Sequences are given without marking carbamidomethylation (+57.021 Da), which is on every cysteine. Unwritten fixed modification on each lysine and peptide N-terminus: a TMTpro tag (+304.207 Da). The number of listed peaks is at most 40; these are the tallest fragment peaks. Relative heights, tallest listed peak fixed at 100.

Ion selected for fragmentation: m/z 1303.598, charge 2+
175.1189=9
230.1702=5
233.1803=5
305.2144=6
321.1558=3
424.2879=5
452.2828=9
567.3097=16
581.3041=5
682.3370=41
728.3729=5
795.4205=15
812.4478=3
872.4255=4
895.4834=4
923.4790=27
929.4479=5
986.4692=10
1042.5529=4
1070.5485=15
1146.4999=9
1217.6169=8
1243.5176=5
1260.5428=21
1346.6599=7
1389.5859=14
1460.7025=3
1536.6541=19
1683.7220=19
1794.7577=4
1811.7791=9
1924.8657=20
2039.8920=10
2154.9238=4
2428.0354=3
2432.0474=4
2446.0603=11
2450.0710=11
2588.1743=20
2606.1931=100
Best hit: FDDLQFFENCGGGSFGSVYR (confidence 99%)
Calculated mass: 2605.1868 Da | Explained intensity: 88% | Bond coverage: 15 of 19 | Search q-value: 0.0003 | Source protein: Mitogen-activated protein kinase kinase kinase 20 (Map3k20, D4AE17) | Position in protein: 13-32 | Neutral mass: 2605.181 Da | Residues the ladder does not order: G13-S14, G16-Y19
Annotated peaks: 175.1189 [y1+], 581.3041 [y5+], 728.3729 [y6+], 872.4255 [y8+], 929.4479 [y9+], 986.4692 [y10+], 1146.4999 [y11+], 1260.5428 [y12+], 1389.5859 [y13+], 1536.6541 [y14+], 1683.7220 [y15+], 1811.7791 [y16+], 1924.8657 [y17+], 2039.8920 [y18+], 2154.9238 [y19+], 452.2828 [b1+], 567.3097 [b2+], 682.3370 [b3+], 795.4205 [b4+], 923.4790 [b5+], 1070.5485 [b6+], 1217.6169 [b7+], 1346.6599 [b8+], 1460.7025 [b9+], 321.1558 [y2-NH3+], 1243.5176 [y12-NH3+], 1794.7577 [y16-NH3+], 424.2879 [a1+], 895.4834 [a5+], 1042.5529 [a6+], 2606.1931 [prec+], 305.2144 [intact tag]

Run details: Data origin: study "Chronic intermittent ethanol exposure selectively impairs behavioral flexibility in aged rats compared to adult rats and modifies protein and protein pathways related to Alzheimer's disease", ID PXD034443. Sample from Rattus norvegicus. Recorded for this sample: material: hippocampus; time: aged (70 weeks old at start); tmt mix: ethanol gavage and water gavage rats; fraction: 2. Digestion of the proteins employed trypsin. Acquired on Q Exactive HF.